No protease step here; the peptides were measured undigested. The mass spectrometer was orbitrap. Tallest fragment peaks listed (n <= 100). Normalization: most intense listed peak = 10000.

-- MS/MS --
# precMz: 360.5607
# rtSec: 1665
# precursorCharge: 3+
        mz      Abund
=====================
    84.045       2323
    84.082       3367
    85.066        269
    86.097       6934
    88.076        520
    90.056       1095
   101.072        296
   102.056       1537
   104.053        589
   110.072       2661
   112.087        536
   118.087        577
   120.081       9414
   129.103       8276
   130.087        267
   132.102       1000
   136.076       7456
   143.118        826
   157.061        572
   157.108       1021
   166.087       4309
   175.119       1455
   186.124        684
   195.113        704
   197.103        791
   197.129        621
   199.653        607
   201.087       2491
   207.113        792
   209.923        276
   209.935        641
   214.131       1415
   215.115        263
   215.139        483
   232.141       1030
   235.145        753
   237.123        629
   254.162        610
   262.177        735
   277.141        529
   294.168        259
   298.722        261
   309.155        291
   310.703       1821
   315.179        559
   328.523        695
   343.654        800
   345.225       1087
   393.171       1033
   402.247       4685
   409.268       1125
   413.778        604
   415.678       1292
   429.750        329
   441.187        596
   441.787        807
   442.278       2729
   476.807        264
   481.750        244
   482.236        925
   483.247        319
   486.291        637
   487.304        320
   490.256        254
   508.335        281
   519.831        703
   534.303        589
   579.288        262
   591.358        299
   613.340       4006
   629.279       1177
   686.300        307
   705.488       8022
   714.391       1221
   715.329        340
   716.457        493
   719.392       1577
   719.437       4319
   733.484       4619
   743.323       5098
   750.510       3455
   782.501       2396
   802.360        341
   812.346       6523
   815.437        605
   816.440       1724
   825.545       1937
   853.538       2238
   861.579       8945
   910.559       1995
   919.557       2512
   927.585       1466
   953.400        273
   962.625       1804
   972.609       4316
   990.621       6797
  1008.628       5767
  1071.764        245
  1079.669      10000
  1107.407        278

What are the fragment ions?
90.056 (y1 +A), 157.108 (b2²⁺ +RR), 262.177 (b4²⁺ +LP), 310.703 (b5²⁺ +P), 733.484 (b6 +I), 861.579 (b7 +K), 990.621 (b8 +E), 201.087 (y2-H2O), 409.268 (b3-NH3), 716.457 (b6-NH3), 972.609 (b8-H2O), 487.304 (b8-NH3²⁺), 705.488 (a6), 962.625 (a8), 1079.669 (p), 84.045 (immonium E-H2O), 84.082 (immonium K-NH3), 86.097 (immonium L/I), 102.056 (immonium E), 112.087 (immonium R-NH3)

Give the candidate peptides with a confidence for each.
RRLPPIKEA (near certain)

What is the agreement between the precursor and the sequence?
The m/z calculates to 360.5610, so the error is -0.8 ppm.

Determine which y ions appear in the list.
y1.